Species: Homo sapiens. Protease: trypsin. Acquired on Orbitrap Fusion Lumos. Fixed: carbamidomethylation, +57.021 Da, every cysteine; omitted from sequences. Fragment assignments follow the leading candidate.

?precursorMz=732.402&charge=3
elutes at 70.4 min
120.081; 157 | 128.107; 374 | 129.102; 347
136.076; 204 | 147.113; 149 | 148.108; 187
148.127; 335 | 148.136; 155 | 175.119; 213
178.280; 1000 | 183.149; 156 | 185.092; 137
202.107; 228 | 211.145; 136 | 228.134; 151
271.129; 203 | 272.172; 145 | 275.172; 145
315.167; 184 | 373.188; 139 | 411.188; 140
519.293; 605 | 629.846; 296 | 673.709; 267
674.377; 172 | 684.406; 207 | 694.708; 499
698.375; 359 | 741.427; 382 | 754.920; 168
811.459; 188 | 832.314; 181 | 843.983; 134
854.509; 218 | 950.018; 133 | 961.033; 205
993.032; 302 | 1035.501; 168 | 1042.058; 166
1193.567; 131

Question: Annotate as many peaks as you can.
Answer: y1 +R (175.12), y2 +P (272.17), y6 (684.41), y7 +G (741.43), y8 +L (854.51), y11++ +KEM(+15.99) (629.85), y12++ +H (698.38), y13++ +L (754.92), y14++ +L (811.46), y17++ +SFE (993.03), y18+++ +P (694.71), b2 +LP (211.15), y17-CH4SO++ (961.03), a2 (183.15), internal LGG (228.13), F immonium (120.08)

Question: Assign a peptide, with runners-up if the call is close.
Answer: LPSFELLHKEM(+15.99)LGGEIIPR
ID confidence: 99%
Other possibilities: none close